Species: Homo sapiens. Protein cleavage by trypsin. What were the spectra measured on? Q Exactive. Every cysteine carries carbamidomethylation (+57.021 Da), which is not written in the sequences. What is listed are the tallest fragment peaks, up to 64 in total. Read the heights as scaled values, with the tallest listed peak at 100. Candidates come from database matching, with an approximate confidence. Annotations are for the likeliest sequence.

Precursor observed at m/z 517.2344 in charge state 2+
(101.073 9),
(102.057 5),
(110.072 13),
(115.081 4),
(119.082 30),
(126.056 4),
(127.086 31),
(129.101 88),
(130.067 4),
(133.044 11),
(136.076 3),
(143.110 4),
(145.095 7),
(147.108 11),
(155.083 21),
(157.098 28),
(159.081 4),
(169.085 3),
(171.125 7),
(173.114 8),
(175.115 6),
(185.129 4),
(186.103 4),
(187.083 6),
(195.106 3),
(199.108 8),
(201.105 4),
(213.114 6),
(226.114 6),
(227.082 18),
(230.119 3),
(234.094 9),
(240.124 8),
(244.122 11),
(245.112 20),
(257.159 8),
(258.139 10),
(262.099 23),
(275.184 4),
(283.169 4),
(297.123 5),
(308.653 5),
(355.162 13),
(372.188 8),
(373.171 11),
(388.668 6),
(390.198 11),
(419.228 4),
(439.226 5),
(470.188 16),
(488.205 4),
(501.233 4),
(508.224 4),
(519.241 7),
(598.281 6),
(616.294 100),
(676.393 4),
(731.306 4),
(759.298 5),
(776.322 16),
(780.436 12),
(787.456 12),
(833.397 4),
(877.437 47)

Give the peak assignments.
616.294: y5 | 129.101: a2 | 157.098: b2 | 245.112: y2-17 | 776.322: y6 | 470.188: internal PEQD | 355.162: internal PEQ | 133.044: imm C(cam) | 390.198: y3 | 373.171: y3-17 | 372.188: y3-18 | 519.241: y4 | 388.668: y6(2+) | 598.281: y5-18 | 308.653: y5(2+) | 759.298: y6-17 | 501.233: y4-18 | 508.224: parent-18(2+)

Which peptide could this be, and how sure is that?
GVTCPEQDK
Chance of being right: 0.99

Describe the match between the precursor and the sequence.
By calculation the m/z is 517.2346, which means an error of -0.4 ppm.

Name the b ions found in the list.
b2.